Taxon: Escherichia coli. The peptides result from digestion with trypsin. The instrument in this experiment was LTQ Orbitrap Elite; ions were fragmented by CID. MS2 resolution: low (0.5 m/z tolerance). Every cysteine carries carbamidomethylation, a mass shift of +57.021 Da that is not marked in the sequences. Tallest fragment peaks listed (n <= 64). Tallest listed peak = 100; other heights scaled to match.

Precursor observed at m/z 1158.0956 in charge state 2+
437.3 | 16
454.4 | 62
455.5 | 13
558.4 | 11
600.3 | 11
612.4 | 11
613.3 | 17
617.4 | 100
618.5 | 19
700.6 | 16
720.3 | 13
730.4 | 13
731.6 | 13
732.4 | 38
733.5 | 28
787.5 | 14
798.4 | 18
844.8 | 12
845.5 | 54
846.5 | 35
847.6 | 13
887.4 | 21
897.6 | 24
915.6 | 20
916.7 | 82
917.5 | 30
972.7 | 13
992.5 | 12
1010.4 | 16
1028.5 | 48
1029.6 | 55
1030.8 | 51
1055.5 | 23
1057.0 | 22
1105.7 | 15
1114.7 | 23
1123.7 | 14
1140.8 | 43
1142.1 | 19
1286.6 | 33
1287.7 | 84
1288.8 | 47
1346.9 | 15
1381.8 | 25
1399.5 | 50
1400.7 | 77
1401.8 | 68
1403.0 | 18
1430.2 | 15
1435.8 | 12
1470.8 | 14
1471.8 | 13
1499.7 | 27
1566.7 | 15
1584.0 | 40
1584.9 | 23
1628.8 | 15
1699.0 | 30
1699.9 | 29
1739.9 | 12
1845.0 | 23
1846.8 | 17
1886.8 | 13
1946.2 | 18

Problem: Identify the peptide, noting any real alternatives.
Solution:
* GGAPSTSEEVLEELALDYPLPK | almost certain

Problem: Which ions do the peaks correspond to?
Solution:
454.4,y4
617.4,y5
732.4,y6
845.5,y7
916.7,y8
1029.6,y9
1287.7,y11
1400.7,y12
1499.7,y13
1628.8,y14
1845.0,y16
1946.2,y17
558.4,b7
915.6,b10
1028.5,b11
1286.6,b13
1399.5,b14
1470.8,b15
1584.0,b16
1699.0,b17
437.3,y4-NH3
600.3,y5-NH3
1739.9,y15-H2O
798.4,b9-H2O
897.6,b10-H2O
1010.4,b11-H2O
1381.8,b14-H2O
887.4,a10
455.5,y4 isotope
618.5,y5 isotope
846.5,y7 isotope
917.5,y8 isotope
1288.8,y11 isotope
1401.8,y12 isotope
1471.8,b15 isotope
1584.9,b16 isotope
1699.9,b17 isotope